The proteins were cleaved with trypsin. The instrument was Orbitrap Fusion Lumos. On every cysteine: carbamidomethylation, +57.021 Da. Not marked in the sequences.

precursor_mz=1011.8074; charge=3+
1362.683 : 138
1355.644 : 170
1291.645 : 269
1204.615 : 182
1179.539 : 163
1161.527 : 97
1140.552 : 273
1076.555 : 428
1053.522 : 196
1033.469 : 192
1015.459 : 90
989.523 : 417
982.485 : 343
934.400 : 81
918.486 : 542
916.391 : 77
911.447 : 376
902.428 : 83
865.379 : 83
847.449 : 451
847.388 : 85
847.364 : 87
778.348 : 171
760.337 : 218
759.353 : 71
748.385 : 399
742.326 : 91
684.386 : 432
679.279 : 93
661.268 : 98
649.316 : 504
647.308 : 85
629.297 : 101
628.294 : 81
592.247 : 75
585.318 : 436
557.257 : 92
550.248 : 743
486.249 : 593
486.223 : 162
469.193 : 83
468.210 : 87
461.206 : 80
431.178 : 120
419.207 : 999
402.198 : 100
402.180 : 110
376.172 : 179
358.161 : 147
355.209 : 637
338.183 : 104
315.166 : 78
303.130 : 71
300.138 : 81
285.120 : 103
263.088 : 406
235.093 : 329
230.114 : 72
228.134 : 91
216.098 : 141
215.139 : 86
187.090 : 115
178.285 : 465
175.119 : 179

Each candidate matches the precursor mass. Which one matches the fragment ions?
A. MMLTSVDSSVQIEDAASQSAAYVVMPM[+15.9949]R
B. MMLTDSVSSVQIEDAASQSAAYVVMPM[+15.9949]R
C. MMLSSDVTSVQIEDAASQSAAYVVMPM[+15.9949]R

Candidate B. The b and y ion matches total 15 for A, 17 for B and 14 for C.

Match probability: 99%
What each peak is:
175.119  y1
215.139  internal LT
216.098  internal SQ
228.134  internal VQ
230.114  internal AAS
235.093  a2
263.088  b2
285.120  internal SQS-H2O
303.130  internal SQS
315.166  internal SVQ
355.209  y3-CH4SO
358.161  b3-H2O
376.172  b3
402.180  y3-NH3
402.198  internal SSVQ
419.207  y3
461.206  internal MLTD
486.249  y4-CH4SO
550.248  y4
585.318  y5-CH4SO
592.247  b5
649.316  y5
661.268  b6-H2O
679.279  b6
684.386  y6-CH4SO
748.385  y6
760.337  b7-H2O
778.348  b7
847.364  b8-H2O
847.449  y7-CH4SO
865.379  b8
911.447  y7
918.486  y8-CH4SO
934.400  b9-H2O
982.485  y8
989.523  y9-CH4SO
1033.469  b10-H2O
1053.522  y9
1076.555  y10-CH4SO
1140.552  y10
1161.527  b11-H2O
1179.539  b11
1204.615  y11-CH4SO
1291.645  y12-CH4SO
1355.644  y12
1362.683  y13-CH4SO